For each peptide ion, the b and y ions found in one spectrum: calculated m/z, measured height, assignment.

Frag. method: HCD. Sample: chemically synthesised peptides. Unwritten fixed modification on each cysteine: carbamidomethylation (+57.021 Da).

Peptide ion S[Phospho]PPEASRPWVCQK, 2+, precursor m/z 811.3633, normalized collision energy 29
147.113	20	y1
275.171	20	y2
435.202	50	y3
534.270	20	y4
566.290	10	y9^2
679.338	160	y11^2
727.864	999	y12^2
805.324	20	b7
817.403	60	y6
1060.536	30	y8
1131.573	40	y9
1187.525	10	b10
1260.615	60	y10
1347.555	10	b11
1357.668	70	y11

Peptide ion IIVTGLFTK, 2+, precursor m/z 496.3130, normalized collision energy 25
227.175	410	b2
248.160	10	y2
326.244	40	b3
383.229	30	y7^2
395.229	20	y3
427.292	10	b4
439.771	10	y8^2
565.334	80	y5
666.382	240	y6
765.451	999	y7
878.535	90	y8

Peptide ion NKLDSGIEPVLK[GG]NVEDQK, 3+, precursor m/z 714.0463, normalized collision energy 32
147.113	200	y1
243.145	390	b2
275.171	410	y2
356.229	380	b3
364.701	20	b7^2
390.198	320	y3
429.222	100	b8^2
471.256	260	b4
477.748	150	b9^2
487.749	90	y7^2
519.241	400	y4
527.282	60	b10^2
544.291	270	y8^2
558.288	70	b5
593.825	40	y9^2
615.310	609	b6
618.309	320	y5
642.351	719	y10^2
706.873	40	y11^2
728.394	619	b7
732.352	999	y6
763.415	40	y12^2
835.441	50	y14^2
857.436	999	b8
892.955	50	y15^2
949.497	60	y16^2
954.489	100	b9
974.490	769	y7
1053.557	380	b10
1087.574	729	y8
1166.642	150	b11
1186.643	140	y9
1283.695	669	y10
1412.738	100	y11

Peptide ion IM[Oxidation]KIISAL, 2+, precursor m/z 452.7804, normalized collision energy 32
132.102	999	y1
203.139	410	y2
261.127	250	b2
290.171	80	y3
351.715	30	b6^2
387.233	60	b7^2
389.222	470	b3
403.255	40	y4
502.306	500	b4
615.390	120	b5
644.434	250	y6
702.422	50	b6
773.459	100	b7
791.470	220	y7

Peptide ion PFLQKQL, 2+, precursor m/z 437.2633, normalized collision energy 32
132.102	190	y1
245.128	999	b2
260.160	170	y2
307.687	30	b5^2
358.213	350	b3
371.716	80	b6^2
388.255	589	y3
486.271	320	b4
516.314	200	y4
614.366	160	b5
629.398	210	y5
742.425	60	b6
776.466	260	y6

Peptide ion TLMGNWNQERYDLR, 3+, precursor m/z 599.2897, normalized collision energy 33
175.119	100	y1
215.139	310	b2
288.203	999	y2
403.230	10	y3
547.273	40	y8^2
566.293	20	y4
640.313	60	y9^2
697.334	60	y10^2
722.394	20	y5
725.845	480	y11^2
791.365	909	y12^2
847.907	30	y13^2

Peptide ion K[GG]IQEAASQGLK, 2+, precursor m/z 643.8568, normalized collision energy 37
147.113	190	y1
260.197	90	y2
317.218	390	y3
356.229	200	b2
445.277	210	y4
484.288	140	b3
532.309	539	y5
603.346	420	y6
613.330	30	b4
674.383	599	y7
684.367	50	b5
755.405	50	b6
803.426	579	y8
842.437	20	b7
931.484	999	y9
1027.517	50	b9
1044.568	340	y10

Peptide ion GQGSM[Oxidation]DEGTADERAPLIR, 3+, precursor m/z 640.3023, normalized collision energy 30
175.119	60	y1
186.087	310	b2
243.109	70	b3
330.141	10	b4
363.243	30	y6^2
427.764	490	y7^2
485.277	30	y8^2
498.340	30	y4
520.796	40	y9^2
569.377	10	y5
571.320	40	y10^2
599.831	390	y11^2
664.352	300	y12^2
721.865	529	y13^2
725.478	10	y6
795.383	220	y14^2
838.899	200	y15^2
854.521	40	y7
867.410	999	y16^2

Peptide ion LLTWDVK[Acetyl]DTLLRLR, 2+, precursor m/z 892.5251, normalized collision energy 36
175.119	290	y1
227.175	390	b2
288.203	150	y2
328.223	210	b3
528.830	40	y8^2
557.388	20	y4
578.364	999	y9^2
629.329	70	b5
635.878	90	y10^2
670.472	40	y5
728.917	190	y11^2
771.520	460	y6
779.441	320	y12^2
835.983	130	y13^2
886.547	80	y7
1056.652	90	y8
1155.721	50	y9
1270.748	100	y10
1496.847	70	b12
1557.875	30	y12

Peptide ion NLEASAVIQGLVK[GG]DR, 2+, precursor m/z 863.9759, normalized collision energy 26
175.119	60	y1
228.134	300	b2
290.146	130	y2
357.177	240	b3
428.214	210	b4
515.246	110	b5
532.284	270	y3
586.283	240	b6
606.857	20	y10^2
631.352	230	y4
685.352	430	b7
685.891	80	y12^2
744.436	90	y5
750.412	190	y13^2
798.436	190	b8
801.458	719	y6
806.954	130	y14^2
926.494	90	b9
929.516	739	y7
983.516	70	b10
1042.600	999	y8
1096.600	70	b11
1141.669	559	y9
1195.668	70	b12
1212.706	300	y10
1299.738	400	y11
1370.775	300	y12
1437.806	40	b13
1499.818	120	y13
1552.833	30	b14

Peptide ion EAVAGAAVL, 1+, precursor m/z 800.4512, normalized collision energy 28
201.087	70	b2
231.170	30	y2
300.155	130	b3
302.207	10	y3
371.193	120	b4
373.245	10	y4
428.214	110	b5
430.266	20	y5
499.251	460	b6
501.303	60	y6
570.288	999	b7
600.372	20	y7
669.357	300	b8

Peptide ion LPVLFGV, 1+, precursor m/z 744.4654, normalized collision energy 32
175.108	20	y2
211.144	280	b2
310.213	999	b3
322.176	90	y3
423.297	410	b4
435.260	80	y4
570.365	160	b5
627.386	70	b6
631.381	90	y6

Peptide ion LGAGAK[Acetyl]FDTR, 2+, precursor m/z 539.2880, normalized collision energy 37
171.113	699	b2
175.119	160	y1
242.150	170	b3
276.167	729	y2
299.171	260	b4
354.687	250	y5^2
370.208	60	b5
390.206	90	y6^2
391.194	270	y3
418.717	70	y7^2
454.235	40	y8^2
538.262	999	y4
708.367	709	y5
779.405	330	y6
836.426	879	y7
907.463	310	y8
964.485	879	y9

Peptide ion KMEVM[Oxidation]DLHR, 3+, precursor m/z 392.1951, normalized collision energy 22
156.593	125	y2^2
175.119	375	y1
213.135	874	y3^2
270.648	62	y4^2
312.178	937	y2
318.148	125	b5^2
344.166	187	y5^2
375.662	62	b6^2
389.185	62	b3
393.700	250	y6^2
425.262	312	y3
458.221	187	y7^2
488.254	375	b4
523.742	999	y8^2
540.289	749	y4
687.324	187	y5
750.316	375	b6
786.393	125	y6